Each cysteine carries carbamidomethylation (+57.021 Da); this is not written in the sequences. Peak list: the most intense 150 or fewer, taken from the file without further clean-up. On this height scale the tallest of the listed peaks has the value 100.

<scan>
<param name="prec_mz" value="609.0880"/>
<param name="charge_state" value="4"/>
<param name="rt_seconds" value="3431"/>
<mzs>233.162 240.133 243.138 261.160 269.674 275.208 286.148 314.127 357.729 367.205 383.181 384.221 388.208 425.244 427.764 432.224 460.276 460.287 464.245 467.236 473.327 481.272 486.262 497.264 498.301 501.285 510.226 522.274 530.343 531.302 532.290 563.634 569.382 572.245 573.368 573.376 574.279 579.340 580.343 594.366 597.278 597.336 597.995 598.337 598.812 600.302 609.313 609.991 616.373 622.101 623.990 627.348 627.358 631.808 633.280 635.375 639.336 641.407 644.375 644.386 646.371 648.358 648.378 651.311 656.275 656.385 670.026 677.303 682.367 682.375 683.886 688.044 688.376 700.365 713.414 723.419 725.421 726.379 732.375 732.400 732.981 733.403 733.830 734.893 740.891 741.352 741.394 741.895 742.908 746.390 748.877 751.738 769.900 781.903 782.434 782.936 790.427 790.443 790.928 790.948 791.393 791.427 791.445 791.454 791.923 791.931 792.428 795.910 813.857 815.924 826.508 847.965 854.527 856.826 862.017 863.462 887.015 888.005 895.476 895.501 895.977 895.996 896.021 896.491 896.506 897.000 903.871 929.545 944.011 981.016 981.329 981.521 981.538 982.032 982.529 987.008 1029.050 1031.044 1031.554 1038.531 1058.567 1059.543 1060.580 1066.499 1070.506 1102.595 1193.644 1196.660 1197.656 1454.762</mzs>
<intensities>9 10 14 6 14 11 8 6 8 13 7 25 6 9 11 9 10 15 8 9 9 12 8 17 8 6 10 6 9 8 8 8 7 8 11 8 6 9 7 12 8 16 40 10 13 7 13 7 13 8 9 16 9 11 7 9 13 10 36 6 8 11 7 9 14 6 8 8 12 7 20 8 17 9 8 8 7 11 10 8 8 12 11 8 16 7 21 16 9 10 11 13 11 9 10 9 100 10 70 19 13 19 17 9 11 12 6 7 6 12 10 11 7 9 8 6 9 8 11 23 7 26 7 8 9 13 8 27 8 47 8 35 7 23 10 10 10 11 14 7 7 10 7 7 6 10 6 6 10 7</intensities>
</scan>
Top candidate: IFLVGNPIVDAVHENIEIANKK [90%]
PTMs: none
Precursor mass error: -8.1 ppm
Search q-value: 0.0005
Protein: UDP-N-acetylglucosamine 2-epimerase (NEF87_004311, A0ABY6HWX1)
Position in protein: 172-193
Protein's organism: Candidatus Lokiarchaeum
Neutral mass: 2432.323 Da
Residues the ladder does not order: I1-F2, L3-V4, P7-I8, D10-H13, N15-E17, A19-N20
Interpreted peaks: 233.16: a2; 261.16: b2; 275.21: y2; 384.22: LVGN internal; 460.29: y4; 530.34: b5; 573.38: y5; 597.34: y16^3; 627.35: b6-NH3; 639.34: y11-NH3^2; 644.38: b6; 723.42: b7-H2O; 732.38: y13-NH3^2; 740.89: y13^2; 741.39: y13^2+i; 741.90: y13^2+2i; 781.90: y14-NH3^2; 790.43: y14^2; 790.93: y14^2+i; 791.43: y14^2+2i; 791.92: y14^2+3i; 854.53: b8; 895.50: y16^2; 896.00: y16^2+i; 896.49: y16^2+2i; 896.51: y16^2+2i; 897.00: y16^2+3i; 929.55: y8; 944.01: y17-NH3^2; 981.02: y18^2; 981.52: y18^2+i; 1058.57: y9

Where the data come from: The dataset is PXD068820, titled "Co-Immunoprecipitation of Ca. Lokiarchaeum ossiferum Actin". Sampled organism(s): Candidatus Lokiarchaeum ossiferum. The digestion used trypsin. The experiment used timsTOF HT as its mass spectrometer.